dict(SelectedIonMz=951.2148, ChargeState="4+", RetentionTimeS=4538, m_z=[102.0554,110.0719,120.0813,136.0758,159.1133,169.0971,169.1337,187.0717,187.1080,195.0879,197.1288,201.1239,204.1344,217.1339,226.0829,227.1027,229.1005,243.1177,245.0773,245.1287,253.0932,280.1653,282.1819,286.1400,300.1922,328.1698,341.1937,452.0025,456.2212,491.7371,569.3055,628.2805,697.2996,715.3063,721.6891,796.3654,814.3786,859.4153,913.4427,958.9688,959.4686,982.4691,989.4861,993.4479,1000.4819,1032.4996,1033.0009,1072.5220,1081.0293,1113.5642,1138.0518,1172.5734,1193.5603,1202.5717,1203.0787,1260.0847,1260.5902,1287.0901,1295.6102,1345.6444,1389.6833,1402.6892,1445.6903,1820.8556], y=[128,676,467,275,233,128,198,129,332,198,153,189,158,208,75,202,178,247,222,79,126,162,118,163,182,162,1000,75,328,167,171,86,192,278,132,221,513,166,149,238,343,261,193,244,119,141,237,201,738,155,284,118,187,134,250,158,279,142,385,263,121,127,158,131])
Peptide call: VSN(deam)GAGPMVVSLVADENPFAQGALRSEDC(cam)FILDHGK (probable, 90%)
PTMs: deamidation on N3 and carbamidomethylation on C29
Mass error: +4.3 ppm
Backbone bonds with an ion: 19 of 35
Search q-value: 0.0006
Protein: Gelsolin (GSN, Q28372)
Organism: Equus caballus
Precursor neutral mass: 3800.830 Da
Order taken from the database: V1-S2, N3-M8, A20-Q21, G22-D28, C29-I31, G35-K36
Explained peaks:
m/z 204.13: y2
m/z 341.19: y3
m/z 456.22: y4
m/z 569.31: y5
m/z 989.49: y8
m/z 859.42: y15++
m/z 958.97: y17++
m/z 1032.50: y18++
m/z 1081.03: y19++
m/z 1138.05: y20++
m/z 1202.57: y21++
m/z 1260.08: y22++
m/z 1295.61: y23++
m/z 187.11: b2
m/z 715.31: b8
m/z 814.38: b9
m/z 913.44: b10
m/z 1000.48: b11
m/z 1113.56: b12
m/z 1072.52: y19-NH3++
m/z 1193.56: y21-H2O++
m/z 1287.09: y23-NH3++
m/z 169.10: b2-H2O
m/z 697.30: b8-H2O
m/z 796.37: b9-H2O
m/z 982.47: b11-H2O
m/z 159.11: a2
m/z 187.07: int AD
m/z 195.09: int HG
m/z 201.12: int SL
m/z 217.13: int PF-CO
m/z 229.10: int PM
m/z 245.08: int DE
m/z 245.13: int PF
m/z 253.09: int DH
m/z 282.18: int VSL-H2O
m/z 286.14: int VAD
m/z 300.19: int VSL
m/z 328.17: int PMV
m/z 102.06: immonium E
m/z 110.07: immonium H
m/z 120.08: immonium F
m/z 959.47: y17++ M+1
m/z 1033.00: y18++ M+1
m/z 1203.08: y21++ M+1
m/z 1260.59: y22++ M+1

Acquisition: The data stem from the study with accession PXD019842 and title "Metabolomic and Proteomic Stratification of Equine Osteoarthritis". The specimen is from Equus caballus. Sample conditions: material: synovial fluid; extract: ProteoMiner depleted. Proteins were cut into peptides with trypsin. Spectrometer: Q Exactive.